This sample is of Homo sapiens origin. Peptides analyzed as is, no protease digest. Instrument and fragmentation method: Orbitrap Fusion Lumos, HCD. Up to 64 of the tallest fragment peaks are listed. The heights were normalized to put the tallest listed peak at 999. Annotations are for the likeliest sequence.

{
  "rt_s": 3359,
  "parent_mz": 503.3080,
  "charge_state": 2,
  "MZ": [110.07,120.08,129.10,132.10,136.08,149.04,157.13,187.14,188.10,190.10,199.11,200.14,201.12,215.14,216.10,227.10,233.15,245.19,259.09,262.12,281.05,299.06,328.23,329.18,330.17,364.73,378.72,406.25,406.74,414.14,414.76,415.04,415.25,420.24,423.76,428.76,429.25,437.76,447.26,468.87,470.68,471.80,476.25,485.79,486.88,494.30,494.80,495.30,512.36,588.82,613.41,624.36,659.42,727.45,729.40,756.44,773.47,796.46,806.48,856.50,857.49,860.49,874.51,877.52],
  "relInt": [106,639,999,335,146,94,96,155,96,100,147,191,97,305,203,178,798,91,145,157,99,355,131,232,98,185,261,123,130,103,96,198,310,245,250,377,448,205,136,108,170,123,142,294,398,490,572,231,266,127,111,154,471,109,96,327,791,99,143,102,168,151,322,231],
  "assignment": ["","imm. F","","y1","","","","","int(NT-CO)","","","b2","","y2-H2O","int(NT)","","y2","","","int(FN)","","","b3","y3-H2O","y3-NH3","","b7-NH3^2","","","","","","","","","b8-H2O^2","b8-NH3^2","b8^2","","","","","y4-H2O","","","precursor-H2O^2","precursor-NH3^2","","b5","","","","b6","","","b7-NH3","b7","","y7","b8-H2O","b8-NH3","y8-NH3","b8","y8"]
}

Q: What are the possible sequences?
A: KAKALFNTL (high)

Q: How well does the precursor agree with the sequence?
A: The m/z calculates to 503.3082, so the error is -0.4 ppm.

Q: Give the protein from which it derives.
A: Armadillo repeat-containing X-linked protein 1 (ARMCX1, Q9P291), residues 107 to 115.

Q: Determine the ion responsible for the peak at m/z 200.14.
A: Peak at m/z 200.14, assigned b2: the first 2 residues (KA), charge 1+.